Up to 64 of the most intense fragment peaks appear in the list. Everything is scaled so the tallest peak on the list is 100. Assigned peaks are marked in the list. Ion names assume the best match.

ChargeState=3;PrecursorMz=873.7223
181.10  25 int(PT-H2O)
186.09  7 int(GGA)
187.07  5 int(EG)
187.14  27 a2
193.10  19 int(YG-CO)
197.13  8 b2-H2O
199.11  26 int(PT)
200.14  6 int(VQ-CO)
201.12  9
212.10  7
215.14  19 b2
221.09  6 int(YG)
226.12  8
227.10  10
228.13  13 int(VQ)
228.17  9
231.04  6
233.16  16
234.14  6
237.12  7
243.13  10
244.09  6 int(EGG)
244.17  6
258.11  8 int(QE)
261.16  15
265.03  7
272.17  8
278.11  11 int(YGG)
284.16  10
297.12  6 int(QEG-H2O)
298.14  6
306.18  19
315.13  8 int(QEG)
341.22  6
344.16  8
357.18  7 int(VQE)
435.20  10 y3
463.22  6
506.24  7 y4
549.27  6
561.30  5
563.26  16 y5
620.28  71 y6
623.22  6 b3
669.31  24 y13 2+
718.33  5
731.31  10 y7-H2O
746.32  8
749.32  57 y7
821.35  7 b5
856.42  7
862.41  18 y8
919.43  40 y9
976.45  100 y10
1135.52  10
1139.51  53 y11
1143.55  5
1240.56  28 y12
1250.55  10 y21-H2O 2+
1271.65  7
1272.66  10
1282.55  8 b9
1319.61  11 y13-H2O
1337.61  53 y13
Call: TLC(+305.07)VVQEGFPTYGGLEGGAMER, 90%
Precursor mass error: -0.0 ppm | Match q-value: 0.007 | Species: Escherichia coli | Observed mass: 2618.145 Da | Stretches of unproven order: T1-L2, Q6-F9, M20-R22

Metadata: Sample source (organism): Escherichia coli. Protease used: trypsin. The mass spectrometer used was Q Exactive, with HCD as the fragmentation method.